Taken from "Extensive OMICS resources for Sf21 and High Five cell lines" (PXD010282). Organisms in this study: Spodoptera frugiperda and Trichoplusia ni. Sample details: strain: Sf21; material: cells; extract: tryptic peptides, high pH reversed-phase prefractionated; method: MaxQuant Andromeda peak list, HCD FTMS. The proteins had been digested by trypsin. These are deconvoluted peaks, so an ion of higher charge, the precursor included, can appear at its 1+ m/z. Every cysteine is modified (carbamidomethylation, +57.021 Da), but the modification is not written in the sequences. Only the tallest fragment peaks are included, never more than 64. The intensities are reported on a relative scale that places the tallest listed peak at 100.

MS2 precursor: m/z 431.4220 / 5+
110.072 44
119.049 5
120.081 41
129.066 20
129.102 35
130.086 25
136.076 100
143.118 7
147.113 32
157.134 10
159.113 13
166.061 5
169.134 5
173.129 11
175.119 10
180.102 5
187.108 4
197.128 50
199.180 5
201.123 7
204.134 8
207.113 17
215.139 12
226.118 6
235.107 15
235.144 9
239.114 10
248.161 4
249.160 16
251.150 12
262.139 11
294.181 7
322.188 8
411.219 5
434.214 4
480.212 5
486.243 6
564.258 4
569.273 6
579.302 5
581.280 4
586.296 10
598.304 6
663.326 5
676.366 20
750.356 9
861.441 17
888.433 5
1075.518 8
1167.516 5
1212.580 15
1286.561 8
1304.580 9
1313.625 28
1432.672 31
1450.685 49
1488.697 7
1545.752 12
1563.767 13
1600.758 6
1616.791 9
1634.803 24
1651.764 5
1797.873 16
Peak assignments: 147.11 [y1 +K] | 262.14 [y2 +D] | 480.21 [y4 +SM] | 1075.52 [y9] | 1212.58 [y10 +H] | 1313.63 [y11 +T] | 1450.69 [y12 +H] | 1563.77 [y13 +L] | 1634.80 [y14 +A] | 1797.87 [y15 +Y] | 129.10 [y1-H2O] | 130.09 [y1-NH3] | 1432.67 [y12-H2O] | 1545.75 [y13-H2O] | 1616.79 [y14-H2O] | 215.14 [a2] | 207.11 [internal YA-CO] | 235.11 [internal YA] | 239.11 [internal HT] | 251.15 [internal LH] | 322.19 [internal ALH] | 110.07 [imm. H] | 136.08 [imm. Y]
Sequence: EIIYALHTHNIRPDSMDK [very high, 99%]
Modified residues: none | Calculated monoisotopic mass: 2152.0735 Da | Explained intensity: 57% | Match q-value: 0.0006